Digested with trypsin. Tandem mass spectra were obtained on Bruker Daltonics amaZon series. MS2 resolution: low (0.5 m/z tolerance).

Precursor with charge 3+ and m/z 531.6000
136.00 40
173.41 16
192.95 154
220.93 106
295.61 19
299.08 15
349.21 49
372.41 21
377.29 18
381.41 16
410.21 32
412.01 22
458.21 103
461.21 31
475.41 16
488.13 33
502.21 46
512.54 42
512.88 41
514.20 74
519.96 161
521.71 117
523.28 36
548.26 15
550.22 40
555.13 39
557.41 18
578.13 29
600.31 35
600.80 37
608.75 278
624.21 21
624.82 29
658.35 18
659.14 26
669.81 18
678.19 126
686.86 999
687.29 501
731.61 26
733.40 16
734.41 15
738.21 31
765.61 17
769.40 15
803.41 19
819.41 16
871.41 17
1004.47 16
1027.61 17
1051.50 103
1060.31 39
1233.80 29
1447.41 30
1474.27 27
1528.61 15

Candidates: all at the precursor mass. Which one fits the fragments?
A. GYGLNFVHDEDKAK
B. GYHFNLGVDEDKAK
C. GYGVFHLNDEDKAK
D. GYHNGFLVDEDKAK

C, namely GYGVFHLNDEDKAK. Matched b and y ions: 8 for A, 8 for B, 12 for C and 7 for D.

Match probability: 0.99
Annotated peaks:
m/z 461.21: y4
m/z 819.41: y7
m/z 410.21: y7²⁺
m/z 608.75: y10²⁺
m/z 686.86: y12²⁺
m/z 512.88: y13³⁺
m/z 220.93: b2
m/z 502.21: b9²⁺
m/z 624.21: b11²⁺
m/z 1051.50: y9-H2O
m/z 192.95: a2
m/z 349.21: a4
m/z 678.19: y12-H2O²⁺ or y12-NH3²⁺
m/z 136.00: imm(Y)